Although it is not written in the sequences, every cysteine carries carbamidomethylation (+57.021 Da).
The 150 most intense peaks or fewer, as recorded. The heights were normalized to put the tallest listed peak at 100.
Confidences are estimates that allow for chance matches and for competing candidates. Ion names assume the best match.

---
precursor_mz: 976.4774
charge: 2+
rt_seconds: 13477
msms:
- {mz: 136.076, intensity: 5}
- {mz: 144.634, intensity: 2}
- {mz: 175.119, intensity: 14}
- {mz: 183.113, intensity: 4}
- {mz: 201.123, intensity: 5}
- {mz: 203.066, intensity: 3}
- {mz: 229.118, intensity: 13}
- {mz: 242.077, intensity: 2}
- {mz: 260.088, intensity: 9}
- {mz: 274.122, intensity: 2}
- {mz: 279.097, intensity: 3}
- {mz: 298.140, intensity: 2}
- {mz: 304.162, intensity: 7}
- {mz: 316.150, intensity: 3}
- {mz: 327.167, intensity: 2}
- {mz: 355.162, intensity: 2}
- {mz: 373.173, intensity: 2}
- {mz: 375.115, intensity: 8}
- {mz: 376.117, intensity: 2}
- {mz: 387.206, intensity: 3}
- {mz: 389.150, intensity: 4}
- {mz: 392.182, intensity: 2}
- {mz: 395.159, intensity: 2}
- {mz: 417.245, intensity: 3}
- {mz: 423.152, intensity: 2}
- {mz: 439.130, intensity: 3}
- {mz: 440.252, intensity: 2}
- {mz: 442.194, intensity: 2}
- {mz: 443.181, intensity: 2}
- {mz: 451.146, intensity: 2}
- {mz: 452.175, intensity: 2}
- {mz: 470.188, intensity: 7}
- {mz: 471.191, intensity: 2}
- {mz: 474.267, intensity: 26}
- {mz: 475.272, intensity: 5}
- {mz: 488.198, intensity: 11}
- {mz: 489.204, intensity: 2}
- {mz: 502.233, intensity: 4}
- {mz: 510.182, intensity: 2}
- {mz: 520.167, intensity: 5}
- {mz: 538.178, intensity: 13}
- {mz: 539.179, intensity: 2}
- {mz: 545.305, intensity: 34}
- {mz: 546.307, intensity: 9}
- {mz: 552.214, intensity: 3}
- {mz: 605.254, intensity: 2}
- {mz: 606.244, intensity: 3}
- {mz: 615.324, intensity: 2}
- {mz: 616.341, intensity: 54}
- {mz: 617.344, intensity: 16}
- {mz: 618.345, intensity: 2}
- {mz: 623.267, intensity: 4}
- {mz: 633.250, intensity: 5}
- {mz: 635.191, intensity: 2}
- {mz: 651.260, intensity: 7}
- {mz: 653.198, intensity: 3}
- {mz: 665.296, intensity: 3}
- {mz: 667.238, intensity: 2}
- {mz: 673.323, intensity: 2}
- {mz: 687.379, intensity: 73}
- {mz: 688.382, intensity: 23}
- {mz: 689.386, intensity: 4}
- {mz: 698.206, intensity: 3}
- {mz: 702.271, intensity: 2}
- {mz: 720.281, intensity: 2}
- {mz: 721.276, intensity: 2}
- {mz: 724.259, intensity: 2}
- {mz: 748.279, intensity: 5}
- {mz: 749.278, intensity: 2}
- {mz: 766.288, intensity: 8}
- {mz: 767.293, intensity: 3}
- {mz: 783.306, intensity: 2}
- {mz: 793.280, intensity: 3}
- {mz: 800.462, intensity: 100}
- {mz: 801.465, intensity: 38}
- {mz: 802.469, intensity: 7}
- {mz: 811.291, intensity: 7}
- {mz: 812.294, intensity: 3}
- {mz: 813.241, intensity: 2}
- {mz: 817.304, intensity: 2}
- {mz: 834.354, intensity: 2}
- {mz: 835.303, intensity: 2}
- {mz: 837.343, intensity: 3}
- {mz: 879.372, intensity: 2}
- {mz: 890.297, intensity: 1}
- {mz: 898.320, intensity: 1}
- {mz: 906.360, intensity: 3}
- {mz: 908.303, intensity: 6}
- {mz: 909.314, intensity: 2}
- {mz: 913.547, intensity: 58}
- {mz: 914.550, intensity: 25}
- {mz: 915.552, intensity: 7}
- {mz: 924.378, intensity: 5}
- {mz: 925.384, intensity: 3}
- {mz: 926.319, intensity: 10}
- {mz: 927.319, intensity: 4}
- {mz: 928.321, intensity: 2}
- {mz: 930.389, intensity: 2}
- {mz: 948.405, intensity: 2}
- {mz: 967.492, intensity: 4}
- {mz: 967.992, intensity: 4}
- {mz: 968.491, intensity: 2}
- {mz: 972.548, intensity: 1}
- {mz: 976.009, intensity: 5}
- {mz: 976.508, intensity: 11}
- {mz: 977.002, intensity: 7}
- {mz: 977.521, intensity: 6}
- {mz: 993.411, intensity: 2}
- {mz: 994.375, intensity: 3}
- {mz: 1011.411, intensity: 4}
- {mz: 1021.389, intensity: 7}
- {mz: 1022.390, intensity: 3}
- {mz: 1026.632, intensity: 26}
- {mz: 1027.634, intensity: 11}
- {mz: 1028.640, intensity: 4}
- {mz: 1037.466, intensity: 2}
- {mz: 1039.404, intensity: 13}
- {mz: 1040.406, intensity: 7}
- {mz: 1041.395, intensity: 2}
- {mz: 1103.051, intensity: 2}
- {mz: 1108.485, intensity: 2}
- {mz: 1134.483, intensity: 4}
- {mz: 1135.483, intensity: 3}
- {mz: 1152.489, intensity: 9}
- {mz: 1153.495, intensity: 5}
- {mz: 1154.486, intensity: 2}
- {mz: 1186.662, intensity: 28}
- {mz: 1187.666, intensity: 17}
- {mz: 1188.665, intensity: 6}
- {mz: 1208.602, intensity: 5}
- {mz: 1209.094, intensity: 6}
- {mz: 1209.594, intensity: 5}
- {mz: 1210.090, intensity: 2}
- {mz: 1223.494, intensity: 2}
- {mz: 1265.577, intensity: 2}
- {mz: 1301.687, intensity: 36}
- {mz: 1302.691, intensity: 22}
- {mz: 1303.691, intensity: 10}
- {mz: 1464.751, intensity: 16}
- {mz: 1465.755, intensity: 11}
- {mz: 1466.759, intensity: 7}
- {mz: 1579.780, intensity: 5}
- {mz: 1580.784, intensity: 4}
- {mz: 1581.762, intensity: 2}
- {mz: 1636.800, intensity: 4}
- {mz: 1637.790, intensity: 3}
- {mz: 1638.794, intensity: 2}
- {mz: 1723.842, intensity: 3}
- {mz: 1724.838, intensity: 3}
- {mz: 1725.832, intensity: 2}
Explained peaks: 175.119 = y_1 +R, 304.162 = y_2 +E, 417.245 = y_3 +L, 474.267 = y_4 +G, 545.305 = y_5 +A, 616.341 = y_6 +A, 687.379 = y_7 +A, 800.462 = y_8 +L, 913.547 = y_9 +I, 1026.632 = y_10 +L, 1186.662 = y_11 +C, 1301.687 = y_12 +D, 1464.751 = y_13 +Y, 1579.780 = y_14 +D, 1636.800 = y_15 +G, 1723.842 = y_16 +S, 229.118 = b_2 +LD, 316.150 = b_3 +S, 373.173 = b_4 +G, 488.198 = b_5 +D, 651.260 = b_6 +Y, 766.288 = b_7 +D, 926.319 = b_8 +C, 1039.404 = b_9 +L, 1152.489 = b_10 +I, 1265.577 = b_11 +L, 298.140 = b_3-H2O, 355.162 = b_4-H2O, 470.188 = b_5-H2O, 633.250 = b_6-H2O, 748.279 = b_7-H2O, 908.303 = b_8-H2O, 1021.389 = b_9-H2O, 1134.483 = b_10-H2O, 201.123 = a_2, 623.267 = a_6, 898.320 = a_8, 1011.411 = a_9, 203.066 = internal-DS, 242.077 = internal-DSG-H2O, 260.088 = internal-DSG, 274.122 = internal-CL, 279.097 = internal-DY, 375.115 = internal-DSGD, 387.206 = internal-CLI, 389.150 = internal-DCL, 423.152 = internal-SGDY, 439.130 = internal-YDC, 451.146 = internal-GDYD, 502.233 = internal-DCLI, 552.214 = internal-YDCL, 136.076 = Y immonium, 376.117 = internal-DSGD 13C, 471.191 = b_5-H2O 13C, 475.272 = y_4 13C, 489.204 = b_5 13C, 546.307 = y_5 13C, 617.344 = y_6 13C, 618.345 = y_6 13C2, 688.382 = y_7 13C, 689.386 = y_7 13C2, 749.278 = b_7-H2O 13C, 767.293 = b_7 13C, 801.465 = y_8 13C, 802.469 = y_8 13C2, 909.314 = b_8-H2O 13C, 914.550 = y_9 13C, 915.552 = y_9 13C2, 927.319 = b_8 13C, 928.321 = b_8 13C2, 1022.390 = b_9-H2O 13C, 1027.634 = y_10 13C, 1028.640 = y_10 13C2, 1040.406 = b_9 13C, 1135.483 = b_10-H2O 13C, 1153.495 = b_10 13C, 1187.666 = y_11 13C, 1188.665 = y_11 13C2, 1302.691 = y_12 13C, 1303.691 = y_12 13C2, 1465.755 = y_13 13C, 1466.759 = y_13 13C2, 1580.784 = y_14 13C, 1637.790 = y_15 13C, 1638.794 = y_15 13C2, 1724.838 = y_16 13C, 1725.832 = y_16 13C2
Likeliest peptide: LDSGDYDCLILAAAGLER
Chance of being right: 99%
Modified residues: only the fixed ones
Chemical formula: C83H134N22O30S
Precursor mass error: +2.3 ppm
Backbone bonds with an ion: 16 of 17
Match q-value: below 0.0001
Observed mass: 1950.940 Da
Residues the ladder does not order: L1-D2

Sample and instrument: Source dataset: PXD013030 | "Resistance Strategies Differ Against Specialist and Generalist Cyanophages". Sample details: organism: Synechococcus; treatment: cyanophage infection. Protein cleavage by trypsin. Measured on Q Exactive (HCD).